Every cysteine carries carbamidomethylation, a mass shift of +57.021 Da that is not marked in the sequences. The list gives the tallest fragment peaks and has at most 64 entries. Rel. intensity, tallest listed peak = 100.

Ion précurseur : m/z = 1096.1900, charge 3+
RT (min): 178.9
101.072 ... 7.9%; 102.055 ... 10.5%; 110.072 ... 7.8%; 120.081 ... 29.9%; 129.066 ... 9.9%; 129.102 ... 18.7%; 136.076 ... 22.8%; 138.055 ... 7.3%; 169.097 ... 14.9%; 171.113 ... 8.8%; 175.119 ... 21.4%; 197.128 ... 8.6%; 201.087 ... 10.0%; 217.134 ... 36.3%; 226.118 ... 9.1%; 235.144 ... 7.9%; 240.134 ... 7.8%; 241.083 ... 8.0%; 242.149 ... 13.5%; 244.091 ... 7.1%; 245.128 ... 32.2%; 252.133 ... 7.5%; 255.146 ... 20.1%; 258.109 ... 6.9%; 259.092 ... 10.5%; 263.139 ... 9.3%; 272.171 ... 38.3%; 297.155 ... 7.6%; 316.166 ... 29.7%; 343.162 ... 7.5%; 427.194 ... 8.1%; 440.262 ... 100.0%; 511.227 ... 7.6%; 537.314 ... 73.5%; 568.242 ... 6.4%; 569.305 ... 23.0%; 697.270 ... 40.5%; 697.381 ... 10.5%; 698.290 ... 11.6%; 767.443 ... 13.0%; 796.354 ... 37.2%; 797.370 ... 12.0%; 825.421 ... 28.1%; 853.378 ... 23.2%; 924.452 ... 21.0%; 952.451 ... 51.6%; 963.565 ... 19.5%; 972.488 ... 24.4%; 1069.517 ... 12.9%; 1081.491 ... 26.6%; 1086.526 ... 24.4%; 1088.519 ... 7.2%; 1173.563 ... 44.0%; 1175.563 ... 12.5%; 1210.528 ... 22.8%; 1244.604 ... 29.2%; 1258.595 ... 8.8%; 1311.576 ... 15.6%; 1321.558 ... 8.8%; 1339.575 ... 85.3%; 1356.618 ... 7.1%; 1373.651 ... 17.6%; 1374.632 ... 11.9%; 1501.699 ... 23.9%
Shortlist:
1. QRDQGEVGVEEEPFALGAEASNFQQEPAPR via the M+1 peak: 0.90
Molecular formula: C140H213N41O51
Calculated mass: 3284.5334 Da
Cleavages seen: 11 of 29
Protein's organism: Homo sapiens
Order not fixed by the main ion series: Q1-L16, G17-A18, P27-A28
Annotated peaks:
101.072 ... 7.9% [a_1]; 102.055 ... 10.5% [E immonium]; 110.072 ... 7.8% [?]; 120.081 ... 29.9% [F immonium]; 129.066 ... 9.9% [GA internal]; 129.102 ... 18.7% [?]; 136.076 ... 22.8% [?]; 138.055 ... 7.3% [?]; 169.097 ... 14.9% [PA internal]; 171.113 ... 8.8% [LG internal]; 175.119 ... 21.4% [y_1]; 197.128 ... 8.6% [?]; 201.087 ... 10.0% [AE internal]; 217.134 ... 36.3% [PF-CO internal]; 226.118 ... 9.1% [?]; 235.144 ... 7.9% [?]; 240.134 ... 7.8% [?]; 241.083 ... 8.0% [EE-H2O internal]; 242.149 ... 13.5% [ALG internal]; 244.091 ... 7.1% [DQ internal]; 245.128 ... 32.2% [PF internal]; 252.133 ... 7.5% [?]; 255.146 ... 20.1% [y_2-NH3]; 258.109 ... 6.9% [QE internal]; 259.092 ... 10.5% [EE internal]; 263.139 ... 9.3% [?]; 272.171 ... 38.3% [y_2]; 297.155 ... 7.6% [?]; 316.166 ... 29.7% [PFA internal]; 343.162 ... 7.5% [GEVG internal]; 427.194 ... 8.1% [b_8-NH3++]; 440.262 ... 100.0% [y_4]; 511.227 ... 7.6% [b_4-NH3]; 537.314 ... 73.5% [?]; 568.242 ... 6.4% [b_5-NH3]; 569.305 ... 23.0% [y_5]; 697.270 ... 40.5% [?]; 697.381 ... 10.5% [?]; 698.290 ... 11.6% [?]; 767.443 ... 13.0% [?]; 796.354 ... 37.2% [b_7-NH3]; 797.370 ... 12.0% [?]; 825.421 ... 28.1% [y_7]; 853.378 ... 23.2% [b_8-NH3]; 924.452 ... 21.0% [?]; 952.451 ... 51.6% [b_9-NH3]; 963.565 ... 19.5% [?]; 972.488 ... 24.4% [y_8]; 1069.517 ... 12.9% [y_9-NH3]; 1081.491 ... 26.6% [b_10-NH3]; 1086.526 ... 24.4% [y_9]; 1088.519 ... 7.2% [?]; 1173.563 ... 44.0% [y_10]; 1175.563 ... 12.5% [?]; 1210.528 ... 22.8% [b_11-NH3]; 1244.604 ... 29.2% [y_11]; 1258.595 ... 8.8% [?]; 1311.576 ... 15.6% [?]; 1321.558 ... 8.8% [?]; 1339.575 ... 85.3% [b_12-NH3]; 1356.618 ... 7.1% [?]; 1373.651 ... 17.6% [y_12]; 1374.632 ... 11.9% [?]; 1501.699 ... 23.9% [y_14]

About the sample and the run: Organism: Homo sapiens. Sample conditions: strain: HUVEC (primary human umbilical vein endothelial cells); material: endothelial cells; treatment: interleukin 1-beta; extract: nuclear protein fraction; method: label-free DDA, Q Exactive. For digestion, trypsin was used. Fragmentation by HCD.